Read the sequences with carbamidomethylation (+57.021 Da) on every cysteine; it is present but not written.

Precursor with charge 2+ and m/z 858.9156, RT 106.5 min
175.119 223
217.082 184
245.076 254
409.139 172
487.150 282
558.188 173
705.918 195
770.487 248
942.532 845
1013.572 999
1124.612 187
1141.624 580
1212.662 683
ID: EMDEAQAGDNVGVLLR, probability 90%
Formula: C70H117N21O27S
Calculated monoisotopic mass: 1715.8148 Da
Precursor neutral mass: 1715.817 Da
Annotated peaks: y(1) 175.119, internal DE-28 217.082, internal DE 245.076, b(4)-18 487.150, b(5)-18 558.188, y(7) 770.487, y(9) 942.532, y(10) 1013.572, y(11)-17 1124.612, y(11) 1141.624, y(12) 1212.662

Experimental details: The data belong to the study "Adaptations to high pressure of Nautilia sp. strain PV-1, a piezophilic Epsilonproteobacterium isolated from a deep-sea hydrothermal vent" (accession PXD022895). The sample was prepared from Nautilia sp. PV-1. Conditions of this sample: strain: PV-1; material: cells; genome: NZ_CP026530. Enzyme used for proteolysis: trypsin. Which instrument? Q Exactive HF.